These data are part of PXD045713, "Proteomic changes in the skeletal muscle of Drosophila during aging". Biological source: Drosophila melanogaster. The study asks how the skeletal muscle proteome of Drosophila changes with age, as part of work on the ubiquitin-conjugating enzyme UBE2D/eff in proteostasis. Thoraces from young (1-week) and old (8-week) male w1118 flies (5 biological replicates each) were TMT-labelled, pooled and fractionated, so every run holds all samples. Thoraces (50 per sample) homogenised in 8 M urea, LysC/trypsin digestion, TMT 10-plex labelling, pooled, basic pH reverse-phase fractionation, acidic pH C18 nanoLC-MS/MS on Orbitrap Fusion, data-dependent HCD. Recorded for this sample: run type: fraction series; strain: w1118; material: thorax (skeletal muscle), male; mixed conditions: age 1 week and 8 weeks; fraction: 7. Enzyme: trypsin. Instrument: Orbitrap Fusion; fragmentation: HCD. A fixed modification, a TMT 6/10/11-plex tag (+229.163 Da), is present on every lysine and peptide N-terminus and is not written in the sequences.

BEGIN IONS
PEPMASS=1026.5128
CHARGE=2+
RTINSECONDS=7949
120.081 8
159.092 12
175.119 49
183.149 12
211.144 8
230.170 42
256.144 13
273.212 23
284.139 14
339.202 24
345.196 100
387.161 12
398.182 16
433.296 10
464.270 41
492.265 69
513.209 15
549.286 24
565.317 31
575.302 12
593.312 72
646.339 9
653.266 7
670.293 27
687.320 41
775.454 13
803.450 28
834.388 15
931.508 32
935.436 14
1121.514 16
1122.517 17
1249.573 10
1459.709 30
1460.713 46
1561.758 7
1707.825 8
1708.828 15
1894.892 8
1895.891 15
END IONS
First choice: DFTPIQWTFPWNDR
Confidence in the match: almost certain, 99%
Mods: only the fixed ones
Formula: C95[13C]4H135N22[15N]O25
Monoisotopic mass: 2051.0104 Da
Precursor error: +0.3 ppm
Intensity explained: 89%
Order not fixed by the main ion series: P4-I5, P10-D13
Fragment ions: 120.081 -> imm. F; 159.092 -> imm. W; 175.119 -> y1; 183.149 -> PI-CO internal; 211.144 -> PI internal; 230.170 -> cleaved tag; 256.144 -> PW-CO internal; 284.139 -> PW internal; 339.202 -> PIQ internal; 345.196 -> b1; 387.161 -> y3-NH3; 398.182 -> PWN internal; 464.270 -> a2; 492.265 -> b2; 513.209 -> PWND internal; 565.317 -> a3; 575.302 -> b3-H2O; 593.312 -> b3; 670.293 -> y5-NH3; 687.320 -> y5; 775.454 -> a5; 803.450 -> b5; 834.388 -> y6; 931.508 -> b6; 935.436 -> y7; 1121.514 -> y8; 1122.517 -> y8 isotope; 1249.573 -> y9; 1459.709 -> y11; 1460.713 -> y11 isotope; 1707.825 -> y13; 1708.828 -> y13 isotope